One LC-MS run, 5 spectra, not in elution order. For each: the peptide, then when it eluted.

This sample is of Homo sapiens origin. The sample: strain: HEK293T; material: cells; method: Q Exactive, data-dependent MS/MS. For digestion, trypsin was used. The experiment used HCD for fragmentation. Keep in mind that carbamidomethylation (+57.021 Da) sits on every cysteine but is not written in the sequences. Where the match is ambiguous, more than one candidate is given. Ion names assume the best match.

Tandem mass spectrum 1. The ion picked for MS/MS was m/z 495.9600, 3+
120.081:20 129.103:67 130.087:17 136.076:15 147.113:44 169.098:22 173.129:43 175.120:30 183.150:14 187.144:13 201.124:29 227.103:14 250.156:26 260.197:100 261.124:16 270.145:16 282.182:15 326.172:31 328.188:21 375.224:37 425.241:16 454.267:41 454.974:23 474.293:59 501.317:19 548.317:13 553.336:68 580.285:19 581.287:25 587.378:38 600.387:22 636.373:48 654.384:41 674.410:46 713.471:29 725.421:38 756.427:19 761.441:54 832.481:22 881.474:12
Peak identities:
147.113 → y_1
260.197 → y_2
375.224 → y_3
474.293 → y_4
587.378 → y_5
674.410 → y_6
761.441 → y_7
832.481 → y_8
454.267 → b_4
553.336 → b_5
654.384 → b_6
725.421 → b_7
129.103 → y_1-H2O
130.087 → y_1-NH3
636.373 → b_6-H2O
881.474 → b_9-H2O
173.129 → internal-VT-CO
201.124 → internal-VT
326.172 → internal-PLD
328.188 → internal-LDV
425.241 → internal-PLDV
Leading candidate: KPLDVTASSLVDLK (fairly confident)
Eluted at 149.5 min

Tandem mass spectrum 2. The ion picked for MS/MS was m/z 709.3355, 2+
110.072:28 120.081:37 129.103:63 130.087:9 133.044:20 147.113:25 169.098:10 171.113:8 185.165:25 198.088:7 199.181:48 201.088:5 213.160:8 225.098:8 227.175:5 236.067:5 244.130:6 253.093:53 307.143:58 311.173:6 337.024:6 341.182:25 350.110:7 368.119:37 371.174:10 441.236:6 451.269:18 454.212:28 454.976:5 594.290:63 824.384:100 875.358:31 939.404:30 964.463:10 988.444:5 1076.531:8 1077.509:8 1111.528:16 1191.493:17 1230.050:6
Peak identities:
147.113 → y_1
307.143 → y_2
454.212 → y_3
824.384 → y_6
939.404 → y_7
1191.493 → y_9
227.175 → b_2
594.290 → b_5
964.463 → b_8
1111.528 → b_9
129.103 → y_1-H2O
130.087 → y_1-NH3
199.181 → a_2
225.098 → internal-DH-CO
253.093 → internal-DH
368.119 → internal-DHD
371.174 → internal-PCL
110.072 → immonium H
120.081 → immonium F
133.044 → immonium C(cam)
Leading candidate: LIDHDPCLFCK (confident)
Eluted at 104.4 min

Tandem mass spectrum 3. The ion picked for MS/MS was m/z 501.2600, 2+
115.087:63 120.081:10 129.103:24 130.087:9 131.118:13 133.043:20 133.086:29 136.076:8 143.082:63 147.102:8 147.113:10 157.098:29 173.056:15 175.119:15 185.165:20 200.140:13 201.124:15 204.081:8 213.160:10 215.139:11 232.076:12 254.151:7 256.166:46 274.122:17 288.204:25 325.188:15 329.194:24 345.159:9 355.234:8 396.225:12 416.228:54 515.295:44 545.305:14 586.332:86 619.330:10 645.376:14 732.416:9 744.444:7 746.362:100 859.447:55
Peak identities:
175.119 → y_1
329.194 → y_3
416.228 → y_4
515.295 → y_5
586.332 → y_6
746.362 → y_7
859.447 → y_8
143.082 → b_1
256.166 → b_2
115.087 → a_1
204.081 → internal-CA-CO
232.076 → internal-CA
274.122 → internal-LC
345.159 → internal-LCA
133.043 → immonium C(cam)
Leading candidate: [Carbamyl]-VLCAVSGPR (fairly confident)
Eluted at 140.9 min

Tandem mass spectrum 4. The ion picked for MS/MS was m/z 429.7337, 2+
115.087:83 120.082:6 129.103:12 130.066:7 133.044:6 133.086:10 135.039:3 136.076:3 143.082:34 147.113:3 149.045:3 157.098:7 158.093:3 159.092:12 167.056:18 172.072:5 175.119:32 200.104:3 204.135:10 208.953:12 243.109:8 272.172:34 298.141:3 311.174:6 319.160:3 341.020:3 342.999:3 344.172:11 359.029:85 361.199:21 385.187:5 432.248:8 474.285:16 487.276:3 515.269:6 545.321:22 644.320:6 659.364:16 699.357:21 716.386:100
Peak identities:
175.119 → y_1
361.199 → y_2
474.285 → y_3
545.321 → y_4
659.364 → y_5
716.386 → y_6
143.082 → b_1
200.104 → b_2
385.187 → b_4
158.093 → y_1-NH3
344.172 → y_2-NH3
699.357 → y_6-NH3
115.087 → a_1
172.072 → internal-GN
243.109 → internal-GNA
159.092 → immonium W
Leading candidate: [Carbamyl]-VGNALWR (confident)
Eluted at 155.8 min

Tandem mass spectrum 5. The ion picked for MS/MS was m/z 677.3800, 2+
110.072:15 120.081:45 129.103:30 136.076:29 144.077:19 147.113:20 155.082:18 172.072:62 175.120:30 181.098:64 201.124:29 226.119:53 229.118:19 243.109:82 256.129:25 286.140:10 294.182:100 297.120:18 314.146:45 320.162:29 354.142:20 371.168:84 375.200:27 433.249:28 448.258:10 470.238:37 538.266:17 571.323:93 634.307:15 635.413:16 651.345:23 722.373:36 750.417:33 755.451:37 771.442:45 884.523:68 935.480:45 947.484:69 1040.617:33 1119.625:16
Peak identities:
147.113 → y_1
375.200 → y_4
571.323 → y_6
771.442 → y_8
884.523 → y_9
1040.617 → y_11
172.072 → b_1
243.109 → b_2
314.146 → b_3
371.168 → b_4
470.238 → b_5
129.103 → y_1-H2O
297.120 → b_3-NH3
354.142 → b_4-NH3
144.077 → a_1
201.124 → internal-IS
Leading candidate: [Carbamyl]-QAAGVISLPVGGNK (confident)
Eluted at 147.4 min